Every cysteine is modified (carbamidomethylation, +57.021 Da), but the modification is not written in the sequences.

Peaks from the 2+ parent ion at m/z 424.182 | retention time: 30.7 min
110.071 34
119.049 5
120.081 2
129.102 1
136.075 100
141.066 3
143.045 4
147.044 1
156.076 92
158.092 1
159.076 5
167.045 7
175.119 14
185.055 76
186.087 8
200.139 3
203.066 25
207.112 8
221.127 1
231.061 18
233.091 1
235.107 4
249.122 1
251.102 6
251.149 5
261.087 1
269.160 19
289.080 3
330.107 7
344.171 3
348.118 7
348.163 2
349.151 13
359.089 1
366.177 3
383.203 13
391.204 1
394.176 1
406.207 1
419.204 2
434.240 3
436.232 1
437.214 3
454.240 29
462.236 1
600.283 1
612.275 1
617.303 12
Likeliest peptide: DDYANLH
How sure: very strong, 99%
Lower-ranked matches: none close
Modified residues: none
Share of listed intensity explained: 70%
Bonds covered: 5 of 6
Protein match: Geranylgeranyl pyrophosphate synthase (GGPS1, O95749)
Order not fixed by the main ion series: none
Annotated peaks:
  136.075 imm. Y
  156.076 y1
  110.071 imm. H
  454.240 y4
  203.066 a2
  269.160 y2
  231.061 b2
  383.203 y3
  349.151 internal YAN
  617.303 y5
  207.112 internal YA-CO
  186.087 internal AN
  251.149 y2-H2O
  235.107 internal YA
  437.214 y4-NH3
  366.177 y3-NH3
  436.232 y4-H2O
  158.092 internal AN-CO
  462.236 internal YANL

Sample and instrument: Species: Homo sapiens. Tandem mass spectra were obtained by HCD.